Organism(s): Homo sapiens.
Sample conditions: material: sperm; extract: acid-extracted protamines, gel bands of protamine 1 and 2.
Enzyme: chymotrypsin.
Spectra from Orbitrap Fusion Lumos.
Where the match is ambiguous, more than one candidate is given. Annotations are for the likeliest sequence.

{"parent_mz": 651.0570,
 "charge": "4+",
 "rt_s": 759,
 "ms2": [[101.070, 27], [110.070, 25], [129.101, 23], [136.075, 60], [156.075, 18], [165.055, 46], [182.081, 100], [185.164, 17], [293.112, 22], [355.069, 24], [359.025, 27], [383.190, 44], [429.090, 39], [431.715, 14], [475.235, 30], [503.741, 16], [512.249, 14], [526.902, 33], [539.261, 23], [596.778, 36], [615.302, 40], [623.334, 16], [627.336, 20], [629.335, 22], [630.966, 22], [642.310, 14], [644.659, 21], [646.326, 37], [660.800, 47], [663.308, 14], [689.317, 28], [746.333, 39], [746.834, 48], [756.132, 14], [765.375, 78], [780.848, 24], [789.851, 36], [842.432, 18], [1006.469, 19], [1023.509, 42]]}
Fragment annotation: 182.081 y1 +Y; 1023.509 y10; 512.249 y10^2; 765.375 b7; 383.190 b7^2; 431.715 b8^2 +P; 475.235 b9^2 +S; 539.261 b10^2 +Q; 596.778 b11^2 +D; 660.800 b12^2 +Q; 689.317 b13^2 +G; 746.333 b14^2 +N; 789.851 b15^2 +S; 526.902 b15^3; 293.112 y2-NH3; 1006.469 y10-NH3; 503.741 y10-NH3^2; 780.848 b15-H2O^2; 101.070 immonium Q; 110.070 immonium H; 136.075 immonium Y; 746.834 b14^2+i
Assignment: AHRGTQNPSQDQGNSPSGKGISSQY - 90%
Elemental formula: C105H165N37O41
Calculated monoisotopic mass: 2600.1964 Da
Share of listed intensity explained: 65%
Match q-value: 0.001
From protein: Semenogelin-1 (SEMG1, P04279)
Termini: one end was not made by the enzyme
Order taken from the database: A1-N7, P16-Q24